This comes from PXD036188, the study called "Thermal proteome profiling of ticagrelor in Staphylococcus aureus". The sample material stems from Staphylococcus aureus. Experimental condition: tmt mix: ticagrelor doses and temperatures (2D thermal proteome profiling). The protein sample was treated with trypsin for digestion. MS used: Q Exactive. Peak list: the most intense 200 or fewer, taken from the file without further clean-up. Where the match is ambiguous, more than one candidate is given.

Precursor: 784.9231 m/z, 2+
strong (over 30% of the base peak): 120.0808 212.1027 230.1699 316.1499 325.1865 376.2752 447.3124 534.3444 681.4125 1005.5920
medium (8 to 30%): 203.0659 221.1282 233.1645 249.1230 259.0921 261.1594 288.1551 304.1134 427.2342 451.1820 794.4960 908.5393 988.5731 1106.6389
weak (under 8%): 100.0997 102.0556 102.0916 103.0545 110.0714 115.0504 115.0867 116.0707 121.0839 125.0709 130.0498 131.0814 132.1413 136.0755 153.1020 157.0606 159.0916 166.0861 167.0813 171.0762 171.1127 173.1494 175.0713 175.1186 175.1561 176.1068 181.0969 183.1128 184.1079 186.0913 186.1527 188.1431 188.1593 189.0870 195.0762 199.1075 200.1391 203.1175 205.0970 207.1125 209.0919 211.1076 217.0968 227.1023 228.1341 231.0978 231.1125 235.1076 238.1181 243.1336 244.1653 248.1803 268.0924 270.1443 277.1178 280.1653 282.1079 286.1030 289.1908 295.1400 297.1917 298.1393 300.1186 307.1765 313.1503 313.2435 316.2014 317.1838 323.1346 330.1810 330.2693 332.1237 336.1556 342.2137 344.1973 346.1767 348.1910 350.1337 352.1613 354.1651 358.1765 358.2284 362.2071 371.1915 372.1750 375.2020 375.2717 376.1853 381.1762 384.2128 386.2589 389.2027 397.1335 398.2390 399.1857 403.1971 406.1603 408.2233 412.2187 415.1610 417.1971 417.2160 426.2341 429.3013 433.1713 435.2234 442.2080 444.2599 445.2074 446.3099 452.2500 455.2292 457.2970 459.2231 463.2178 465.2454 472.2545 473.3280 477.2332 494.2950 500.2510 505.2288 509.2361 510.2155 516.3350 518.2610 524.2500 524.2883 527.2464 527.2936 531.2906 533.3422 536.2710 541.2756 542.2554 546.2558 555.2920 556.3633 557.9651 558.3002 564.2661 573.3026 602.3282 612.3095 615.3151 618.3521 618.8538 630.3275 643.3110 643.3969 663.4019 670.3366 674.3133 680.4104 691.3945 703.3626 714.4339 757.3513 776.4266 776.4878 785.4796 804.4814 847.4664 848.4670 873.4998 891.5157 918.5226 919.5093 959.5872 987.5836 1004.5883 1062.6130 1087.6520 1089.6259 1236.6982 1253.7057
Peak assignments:
- y1, 376.2752
- y2, 447.3124
- y3, 534.3444
- y4, 681.4125
- y5, 794.4960
- y6, 908.5393
- y7, 1005.5920
- y8, 1106.6389
- y9, 1253.7057
- b2, 203.0659
- b3, 316.1499
- b4, 463.2178
- b5, 564.2661
- y2-H2O, 429.3013
- y3-H2O, 516.3350
- y4-H2O, 663.4019
- y5-H2O, 776.4878
- y6-NH3, 891.5157
- y7-H2O, 987.5836
- y7-NH3, 988.5731
- y7-H2O 2+, 494.2950
- y9-H2O 2+, 618.3521
- b3-H2O, 298.1393
- b4-H2O, 445.2074
- b5-H2O, 546.2558
- b6-H2O, 643.3110
- b7-H2O, 757.3513
- a2, 175.0713
- a3, 288.1551
- a4, 435.2234
- a5, 536.2710
- TP-CO internal, 171.1127
- TP-H2O internal, 181.0969
- PN-CO internal, 184.1079
- TP internal, 199.1075
- NL-CO internal, 200.1391
- FS-CO internal, 207.1125
- PN internal, 212.1027
- FS-H2O internal, 217.0968
- FT-CO internal, 221.1282
- NL internal, 228.1341
- FT-H2O internal, 231.1125
- IF-CO internal, 233.1645
- FS internal, 235.1076
- FT internal, 249.1230
- IF internal, 261.1594
- TPN-H2O internal, 295.1400
- TPN internal, 313.1503
- PNL internal, 325.1865
- LFS-H2O internal, 330.1810
- IFT-H2O internal, 344.1973
- FTP internal, 346.1767
- LFS internal, 348.1910
- IFT internal, 362.2071
- NLF internal, 375.2020
- DIF internal, 376.1853
- TPNL internal, 426.2341
- PNLF internal, 472.2545
- DIFT internal, 477.2332
- PNLFSA internal, 630.3275
- F immonium, 120.0808
- whole tag, 230.1699
- F immonium 13C, 121.0839
Top hit: SDIFTPNLFSAK[TMT6plex] (0.90)
Formula: C70[13C]4H114N15[15N]O21
Error: -8.4 ppm
Bonds covered: 10 of 11
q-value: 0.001
Neutral mass: 1567.832 Da
Residues whose order the peaks leave open: S1-D2